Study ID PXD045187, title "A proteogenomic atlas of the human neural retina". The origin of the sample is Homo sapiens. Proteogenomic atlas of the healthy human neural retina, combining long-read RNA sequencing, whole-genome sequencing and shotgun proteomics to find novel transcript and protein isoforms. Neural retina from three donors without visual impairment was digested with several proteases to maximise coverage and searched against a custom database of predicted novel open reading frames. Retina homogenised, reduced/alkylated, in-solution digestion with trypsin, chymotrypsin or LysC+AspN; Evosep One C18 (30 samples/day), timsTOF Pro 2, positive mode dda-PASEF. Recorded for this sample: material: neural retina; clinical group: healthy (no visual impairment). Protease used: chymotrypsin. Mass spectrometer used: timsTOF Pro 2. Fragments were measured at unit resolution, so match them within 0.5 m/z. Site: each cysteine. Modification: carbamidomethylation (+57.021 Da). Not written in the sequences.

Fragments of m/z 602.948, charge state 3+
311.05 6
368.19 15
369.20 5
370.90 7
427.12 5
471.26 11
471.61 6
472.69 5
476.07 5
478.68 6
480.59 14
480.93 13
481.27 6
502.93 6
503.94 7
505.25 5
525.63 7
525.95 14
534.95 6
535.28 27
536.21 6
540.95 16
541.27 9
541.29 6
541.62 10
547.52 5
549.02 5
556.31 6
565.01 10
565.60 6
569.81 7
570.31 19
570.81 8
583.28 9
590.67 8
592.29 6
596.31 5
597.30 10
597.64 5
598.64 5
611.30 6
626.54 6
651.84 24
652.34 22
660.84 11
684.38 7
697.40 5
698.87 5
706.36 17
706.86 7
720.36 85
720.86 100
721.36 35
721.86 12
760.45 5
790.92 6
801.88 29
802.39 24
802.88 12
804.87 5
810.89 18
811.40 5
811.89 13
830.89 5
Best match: WDRLPGREEYHYW, near certain, 99%
Modifications: none
Monoisotopic mass: 1805.8274 Da
Intensity explained: 26%
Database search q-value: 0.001
Taxon: Homo sapiens
Stretches of unproven order: D2-Y10, Y12-W13
Peaks accounted for: {"368.19": "y2+", "505.25": "y3+", "810.89": "y12++", "651.84": "b10++", "720.36": "b11++", "570.31": "y8++ or b9++", "801.88": "b12++ or y12-H2O++", "597.30": "prec-H2O+++"}